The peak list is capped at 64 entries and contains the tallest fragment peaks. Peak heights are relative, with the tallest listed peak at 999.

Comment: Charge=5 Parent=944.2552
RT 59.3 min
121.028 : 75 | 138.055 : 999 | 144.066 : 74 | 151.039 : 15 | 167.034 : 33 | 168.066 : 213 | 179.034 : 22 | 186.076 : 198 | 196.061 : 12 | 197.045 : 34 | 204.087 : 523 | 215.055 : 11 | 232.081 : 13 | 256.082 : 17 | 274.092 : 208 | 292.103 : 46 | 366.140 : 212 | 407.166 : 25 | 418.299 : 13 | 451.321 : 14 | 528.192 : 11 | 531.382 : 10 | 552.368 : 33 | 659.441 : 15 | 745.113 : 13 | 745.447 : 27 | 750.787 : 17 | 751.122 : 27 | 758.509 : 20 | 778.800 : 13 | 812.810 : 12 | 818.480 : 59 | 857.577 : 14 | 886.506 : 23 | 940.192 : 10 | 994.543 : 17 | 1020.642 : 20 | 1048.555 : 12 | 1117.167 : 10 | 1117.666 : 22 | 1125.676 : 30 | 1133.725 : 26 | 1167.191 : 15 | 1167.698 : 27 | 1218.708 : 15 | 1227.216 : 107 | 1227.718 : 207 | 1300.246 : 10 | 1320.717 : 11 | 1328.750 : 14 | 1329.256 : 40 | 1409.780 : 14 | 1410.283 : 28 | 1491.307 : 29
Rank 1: [TMTpro]-LLQVVYLHSNN[Glycan:HexNAc6Hex5Fuc1NeuAc1]ITK[TMTpro] isolated at M+1
How sure: probable
Mods: a TMTpro tag on the N-terminus, an N-glycan of composition HexNAc6Hex5Fuc1NeuAc1 on N11 and a TMTpro tag on K14 | Chemical formula: C186[13C]14H329N29[15N]4O94 | Monoisotopic mass: 4715.2330 Da | Bond coverage: 9 of 13 | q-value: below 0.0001
Interpreted peaks: 451.321 -> y(1) | 552.368 -> y(2) | 418.299 -> b(1) | 531.382 -> b(2) | 659.441 -> b(3) | 758.509 -> b(4) | 857.577 -> b(5) | 1020.642 -> b(6) | 1133.725 -> b(7) | 138.055 -> HexNAc fragment oxonium | 144.066 -> HexNAc fragment oxonium | 168.066 -> HexNAc-2H2O oxonium | 186.076 -> HexNAc-H2O oxonium | 204.087 -> HexNAc oxonium | 274.092 -> NeuAc-H2O oxonium | 292.103 -> NeuAc oxonium | 366.140 -> HexHexNAc oxonium | 528.192 -> Hex2HexNAc oxonium | 750.787 -> Y0^3+ | 818.480 -> Y1^3+ | 940.192 -> Y3^3+ | 1125.676 -> Y0^2+ | 1227.216 -> Y1^2+ | 1300.246 -> Y1+Fuc^2+ | 1328.750 -> Y2^2+ | 1409.780 -> Y3^2+ | 751.122 -> Y0^3+ M+1 | 1227.718 -> Y1^2+ M+1 | 1329.256 -> Y2^2+ M+1 | 1410.283 -> Y3^2+ M+1

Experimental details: This sample is of Homo sapiens origin. Experimental condition: material: aortic valve leaflet; extract: guanidine HCl extract, glycopeptide enriched (HILIC-Z); multiplexed groups: control valve, noncalcified and calcified regions of diseased valve, pooled reference. Protease for the digest: trypsin. The spectra come from Orbitrap Ascend, and fragmentation was by HCD.